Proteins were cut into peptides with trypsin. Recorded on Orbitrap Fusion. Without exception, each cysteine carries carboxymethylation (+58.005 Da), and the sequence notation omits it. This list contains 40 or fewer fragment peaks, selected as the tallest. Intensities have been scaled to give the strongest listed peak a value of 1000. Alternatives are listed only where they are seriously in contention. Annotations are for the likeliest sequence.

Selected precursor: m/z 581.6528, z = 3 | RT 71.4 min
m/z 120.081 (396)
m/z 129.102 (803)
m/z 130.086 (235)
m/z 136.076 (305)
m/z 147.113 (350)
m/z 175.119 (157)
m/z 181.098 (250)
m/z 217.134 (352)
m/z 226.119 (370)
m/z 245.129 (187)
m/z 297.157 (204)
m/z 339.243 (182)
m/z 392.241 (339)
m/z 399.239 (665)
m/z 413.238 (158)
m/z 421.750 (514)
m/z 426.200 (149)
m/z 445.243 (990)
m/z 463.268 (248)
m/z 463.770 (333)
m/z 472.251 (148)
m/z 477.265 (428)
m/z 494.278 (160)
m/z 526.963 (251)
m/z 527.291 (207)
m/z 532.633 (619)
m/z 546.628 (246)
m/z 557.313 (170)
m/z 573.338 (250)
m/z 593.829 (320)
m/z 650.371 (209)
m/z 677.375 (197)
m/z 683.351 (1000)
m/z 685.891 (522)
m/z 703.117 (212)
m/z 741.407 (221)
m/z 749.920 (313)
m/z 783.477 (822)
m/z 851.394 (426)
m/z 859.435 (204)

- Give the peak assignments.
  147.11 y(1); 445.24 y(4); 573.34 y(5); 783.48 y(7); 392.24 y(7)++; 593.83 y(11)++; 650.37 y(12)++; 685.89 y(13)++; 749.92 y(14)++; 532.63 y(15)+++; 245.13 b(2); 557.31 b(5); 859.44 b(8); 129.10 y(1)-H2O; 130.09 y(1)-NH3; 677.38 y(13)-NH3++; 741.41 y(14)-NH3++; 217.13 a(2); 226.12 int. PQ; 297.16 int. PQA; 339.24 int. PLK; 120.08 imm F

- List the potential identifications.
  1) FPQALTSNTPLKPSNK, probability 99%